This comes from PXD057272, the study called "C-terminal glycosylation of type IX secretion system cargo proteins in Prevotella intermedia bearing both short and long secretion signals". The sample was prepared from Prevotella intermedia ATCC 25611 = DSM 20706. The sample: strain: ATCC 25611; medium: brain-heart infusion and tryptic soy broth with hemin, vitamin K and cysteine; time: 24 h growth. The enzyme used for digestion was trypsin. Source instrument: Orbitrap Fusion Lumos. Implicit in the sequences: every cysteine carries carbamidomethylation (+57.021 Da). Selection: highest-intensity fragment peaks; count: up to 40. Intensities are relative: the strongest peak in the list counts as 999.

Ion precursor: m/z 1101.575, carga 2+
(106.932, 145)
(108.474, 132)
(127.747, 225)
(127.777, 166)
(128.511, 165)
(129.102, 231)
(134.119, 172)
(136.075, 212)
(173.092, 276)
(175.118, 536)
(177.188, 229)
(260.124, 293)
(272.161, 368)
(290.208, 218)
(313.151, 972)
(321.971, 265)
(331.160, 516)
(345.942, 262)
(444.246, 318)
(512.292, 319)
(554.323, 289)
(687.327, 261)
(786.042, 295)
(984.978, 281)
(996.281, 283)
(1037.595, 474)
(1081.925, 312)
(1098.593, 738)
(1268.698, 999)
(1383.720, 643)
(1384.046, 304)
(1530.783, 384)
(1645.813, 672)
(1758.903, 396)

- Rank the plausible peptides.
  TASAILDFN(deam)GIGLSLSEISHR [99%]

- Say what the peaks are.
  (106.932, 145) [unassigned]
(108.474, 132) [unassigned]
(127.747, 225) [unassigned]
(127.777, 166) [unassigned]
(128.511, 165) [unassigned]
(129.102, 231) [unassigned]
(134.119, 172) [unassigned]
(136.075, 212) [unassigned]
(173.092, 276) [b2]
(175.118, 536) [y1]
(177.188, 229) [unassigned]
(260.124, 293) [b3]
(272.161, 368) [int. SAI]
(290.208, 218) [unassigned]
(313.151, 972) [b4-H2O]
(321.971, 265) [unassigned]
(331.160, 516) [b4]
(345.942, 262) [unassigned]
(444.246, 318) [b5]
(512.292, 319) [y4]
(554.323, 289) [unassigned]
(687.327, 261) [unassigned]
(786.042, 295) [unassigned]
(984.978, 281) [unassigned]
(996.281, 283) [unassigned]
(1037.595, 474) [unassigned]
(1081.925, 312) [unassigned]
(1098.593, 738) [y10]
(1268.698, 999) [y12]
(1383.720, 643) [y13]
(1384.046, 304) [unassigned]
(1530.783, 384) [y14]
(1645.813, 672) [y15]
(1758.903, 396) [y16]

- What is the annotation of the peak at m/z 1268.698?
  m/z 1268.698 is assigned as y12, that is, the last 12 residues (GIGLSLSEISHR), charge 1+.

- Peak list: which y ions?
  y1, y4, y10, y12, y13, y14, y15 and y16.